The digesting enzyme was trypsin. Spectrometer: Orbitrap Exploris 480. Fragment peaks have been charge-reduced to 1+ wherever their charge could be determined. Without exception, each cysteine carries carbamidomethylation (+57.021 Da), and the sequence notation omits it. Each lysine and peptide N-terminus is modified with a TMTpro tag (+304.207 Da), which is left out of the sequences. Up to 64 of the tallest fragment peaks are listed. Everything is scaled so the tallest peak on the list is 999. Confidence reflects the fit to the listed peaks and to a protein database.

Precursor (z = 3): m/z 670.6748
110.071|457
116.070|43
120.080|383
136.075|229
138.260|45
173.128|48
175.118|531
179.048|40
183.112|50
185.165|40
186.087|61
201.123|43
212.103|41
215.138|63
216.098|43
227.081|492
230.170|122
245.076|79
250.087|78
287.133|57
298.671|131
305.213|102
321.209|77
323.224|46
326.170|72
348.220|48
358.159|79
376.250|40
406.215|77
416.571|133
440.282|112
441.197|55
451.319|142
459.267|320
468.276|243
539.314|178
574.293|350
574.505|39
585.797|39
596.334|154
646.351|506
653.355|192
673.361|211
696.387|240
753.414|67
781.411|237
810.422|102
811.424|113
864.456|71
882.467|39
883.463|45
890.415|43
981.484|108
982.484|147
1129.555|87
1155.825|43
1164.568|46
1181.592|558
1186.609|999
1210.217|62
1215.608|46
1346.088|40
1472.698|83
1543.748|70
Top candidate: YAGGQTFGNHVDNAVR
P(correct): 99%
Mods: only the fixed ones
Theoretical neutral mass: 2009.0040 Da
Intensity explained: 43%
Cleavages seen: 12 of 15
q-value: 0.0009
Labelled peaks: 175.118 = y1; 459.267 = y4; 574.293 = y5; 673.361 = y6; 810.422 = y7; 981.484 = y9; 468.276 = b1; 539.314 = b2; 596.334 = b3; 653.355 = b4; 781.411 = b5; 882.467 = b6; 864.456 = b6-H2O; 440.282 = a1; 186.087 = int GQ; 287.133 = int GQT; 110.071 = immonium H; 120.080 = immonium F; 136.075 = immonium Y; 305.213 = intact tag